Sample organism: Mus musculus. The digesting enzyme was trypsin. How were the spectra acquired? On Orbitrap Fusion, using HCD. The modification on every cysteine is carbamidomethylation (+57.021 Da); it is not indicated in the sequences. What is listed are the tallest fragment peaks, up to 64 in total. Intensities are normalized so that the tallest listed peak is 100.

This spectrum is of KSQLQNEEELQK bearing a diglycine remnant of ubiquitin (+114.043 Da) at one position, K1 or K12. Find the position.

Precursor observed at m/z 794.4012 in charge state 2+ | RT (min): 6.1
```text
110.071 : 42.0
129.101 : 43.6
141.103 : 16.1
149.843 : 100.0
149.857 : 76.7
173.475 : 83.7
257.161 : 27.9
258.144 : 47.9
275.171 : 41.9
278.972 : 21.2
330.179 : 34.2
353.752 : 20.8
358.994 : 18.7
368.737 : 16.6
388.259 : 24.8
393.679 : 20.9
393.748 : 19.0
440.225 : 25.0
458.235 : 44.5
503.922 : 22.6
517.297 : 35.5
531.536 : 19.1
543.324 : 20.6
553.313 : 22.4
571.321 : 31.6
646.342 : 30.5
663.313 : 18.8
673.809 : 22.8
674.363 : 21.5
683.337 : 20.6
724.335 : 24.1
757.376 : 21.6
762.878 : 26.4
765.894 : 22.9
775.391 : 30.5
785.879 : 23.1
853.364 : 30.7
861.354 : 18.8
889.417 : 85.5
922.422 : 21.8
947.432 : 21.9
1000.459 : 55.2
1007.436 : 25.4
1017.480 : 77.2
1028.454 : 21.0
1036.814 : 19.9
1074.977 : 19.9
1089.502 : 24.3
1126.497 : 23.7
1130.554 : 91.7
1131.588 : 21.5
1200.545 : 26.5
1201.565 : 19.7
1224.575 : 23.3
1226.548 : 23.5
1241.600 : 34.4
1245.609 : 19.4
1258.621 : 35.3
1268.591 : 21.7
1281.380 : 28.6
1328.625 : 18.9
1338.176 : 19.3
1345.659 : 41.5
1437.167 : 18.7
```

Assigned site K1: K[+114.0429]SQLQNEEELQK. A modification at K1 accounts for b_3+ at 458.235, y_8+ at 1017.480 and y_9+ at 1130.554, whereas one at K12 does not.

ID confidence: 99%
Ion assignments: [(1130.554, "y_9+"), (889.417, "y_7+"), (1017.480, "y_8+"), (1000.459, "y_8-NH3+"), (258.144, "y_2-NH3+"), (458.235, "b_3+"), (129.101, "y_1-H2O+"), (275.171, "y_2+"), (1345.659, "y_11+"), (517.297, "y_4+"), (1258.621, "y_10+"), (1241.600, "y_10-NH3+"), (330.179, "b_2+"), (571.321, "b_4+"), (775.391, "y_6+"), (646.342, "y_5+"), (257.161, "y_2-H2O+"), (1200.545, "b_9+"), (440.225, "b_3-H2O+"), (388.259, "y_3+"), (785.879, "parent-NH3++"), (553.313, "b_4-H2O+"), (757.376, "y_6-H2O+"), (543.324, "a_4+"), (1328.625, "y_11-NH3+")]